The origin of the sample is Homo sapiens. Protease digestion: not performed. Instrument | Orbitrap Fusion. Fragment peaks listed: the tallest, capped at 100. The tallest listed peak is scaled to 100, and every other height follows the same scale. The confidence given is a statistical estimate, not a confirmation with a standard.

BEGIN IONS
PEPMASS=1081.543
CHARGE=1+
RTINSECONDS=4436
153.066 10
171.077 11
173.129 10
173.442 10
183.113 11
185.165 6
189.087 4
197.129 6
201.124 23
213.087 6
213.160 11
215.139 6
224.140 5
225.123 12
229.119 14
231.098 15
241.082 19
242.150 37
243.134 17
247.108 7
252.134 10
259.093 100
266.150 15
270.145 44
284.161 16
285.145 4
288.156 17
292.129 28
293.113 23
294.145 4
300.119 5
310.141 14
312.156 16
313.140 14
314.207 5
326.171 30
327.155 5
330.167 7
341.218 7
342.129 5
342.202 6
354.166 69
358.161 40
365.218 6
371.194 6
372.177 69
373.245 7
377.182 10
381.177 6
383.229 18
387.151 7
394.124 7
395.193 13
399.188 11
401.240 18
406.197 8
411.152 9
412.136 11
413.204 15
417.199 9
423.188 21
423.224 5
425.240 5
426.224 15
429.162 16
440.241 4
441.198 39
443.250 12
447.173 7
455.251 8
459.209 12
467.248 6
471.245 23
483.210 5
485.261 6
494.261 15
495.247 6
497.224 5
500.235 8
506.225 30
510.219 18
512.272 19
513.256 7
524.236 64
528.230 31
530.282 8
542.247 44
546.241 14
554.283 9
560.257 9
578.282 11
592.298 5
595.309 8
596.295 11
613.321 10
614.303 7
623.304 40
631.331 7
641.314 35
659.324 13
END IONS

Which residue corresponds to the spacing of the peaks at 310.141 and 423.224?
Subtraction gives 113.083, which matches the residue mass of leucine or isoleucine (L/I) (113.084).

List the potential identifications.
EEISTVLQY, probability 99%

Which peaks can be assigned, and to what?
  231.098 a_2+
  259.093 b_2+
  270.145 int. STV-H2O
  288.156 int. STV
  292.129 y_2-H2O+
  310.141 y_2+
  312.156 int. EIS-H2O
  314.207 int. TVL
  330.167 int. EIS
  341.218 int. VLQ
  372.177 b_3+
  401.240 int. ISTV
  423.224 y_3+
  441.198 b_4-H2O+
  459.209 b_4+
  542.247 b_5-H2O+
  560.257 b_5+
  631.331 a_6+
  641.314 b_6-H2O+
  659.324 b_6+

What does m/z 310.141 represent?
That's y_2+ at m/z 310.141, in other words the last 2 residues (QY), charge 1+.

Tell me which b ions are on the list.
b2, b3, b4, b5 and b6.

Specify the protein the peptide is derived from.
Nuclear pore complex protein Nup205 (NUP205, Q92621), residues 1257 to 1265.

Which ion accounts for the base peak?
Ion: b_2+. m/z: 259.093. Corresponds to the first 2 residues (EE), charge 1+.